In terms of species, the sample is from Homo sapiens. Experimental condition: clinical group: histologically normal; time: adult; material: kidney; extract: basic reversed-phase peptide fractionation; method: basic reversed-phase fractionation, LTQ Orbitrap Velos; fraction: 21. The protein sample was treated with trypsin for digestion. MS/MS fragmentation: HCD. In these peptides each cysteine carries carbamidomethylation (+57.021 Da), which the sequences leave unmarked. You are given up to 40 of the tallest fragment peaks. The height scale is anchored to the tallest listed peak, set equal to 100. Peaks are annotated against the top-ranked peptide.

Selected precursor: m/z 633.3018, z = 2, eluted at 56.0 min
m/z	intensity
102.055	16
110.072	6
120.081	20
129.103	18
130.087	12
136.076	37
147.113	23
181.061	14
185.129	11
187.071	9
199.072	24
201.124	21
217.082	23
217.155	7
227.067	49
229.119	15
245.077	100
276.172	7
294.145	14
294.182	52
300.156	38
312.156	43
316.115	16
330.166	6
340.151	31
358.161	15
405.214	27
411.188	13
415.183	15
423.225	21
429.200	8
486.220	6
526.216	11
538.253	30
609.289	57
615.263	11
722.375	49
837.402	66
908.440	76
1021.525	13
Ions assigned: 102.06 (a1), 120.08 (immonium F), 129.10 (y1-H2O), 130.09 (y1-NH3), 147.11 (y1), 185.13 (int(IA)), 187.07 (int(AN[Deamidated])), 201.12 (int(DI-CO)), 217.08 (a2), 227.07 (b2-H2O), 229.12 (int(DI)), 245.08 (b2), 276.17 (y2-H2O), 294.18 (y2), 300.16 (int(DIA)), 316.12 (int(ADE)), 330.17 (a3), 340.15 (b3-H2O), 358.16 (b3), 405.21 (y3-H2O), 411.19 (b4-H2O), 415.18 (int(DIAN[Deamidated])), 423.23 (y3), 429.20 (b4), 526.22 (b5-H2O), 538.25 (y4), 609.29 (y5), 722.38 (y6), 837.40 (y7), 908.44 (y8), 1021.53 (y9)
Putative peptide: EDIAN[Deamidated]LADEFK
Est. probability: 99%
Molecular formula: C55H84N12O22 | Monoisotopic mass: 1264.5823 Da | Mass error: +5.3 ppm | Cleavages seen: 9 of 10 | Protein's organism: Homo sapiens | Measured neutral mass: 1264.589 Da | Order not shown by the fragments: E1-D2